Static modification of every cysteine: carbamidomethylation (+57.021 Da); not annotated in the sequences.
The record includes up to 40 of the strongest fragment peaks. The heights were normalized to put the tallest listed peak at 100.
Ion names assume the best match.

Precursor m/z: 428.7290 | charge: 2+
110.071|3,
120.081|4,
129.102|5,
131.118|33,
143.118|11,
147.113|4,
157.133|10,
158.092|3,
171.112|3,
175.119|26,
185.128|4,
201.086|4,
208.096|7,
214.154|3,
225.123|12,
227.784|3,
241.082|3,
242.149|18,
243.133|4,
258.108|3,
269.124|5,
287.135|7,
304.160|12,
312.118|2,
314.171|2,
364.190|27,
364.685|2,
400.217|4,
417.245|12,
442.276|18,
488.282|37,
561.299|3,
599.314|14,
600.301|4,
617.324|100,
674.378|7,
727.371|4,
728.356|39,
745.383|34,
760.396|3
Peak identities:
y1	175.119
b2	225.123
y2	304.160
y2-NH3	287.135
b2-NH3	208.096
y4	561.299
y1-NH3	158.092
Assignment: [-17.0265]-QLAEKER
How sure: probable
Intensity explained: 14%
Protein's organism: Mus musculus
Residues whose order the peaks leave open: Q1-L2, E4-K5

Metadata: Sample: Mus musculus. Peptides were generated by digestion with trypsin. Instrument used: Orbitrap Exploris 480. Fragmentation used: HCD.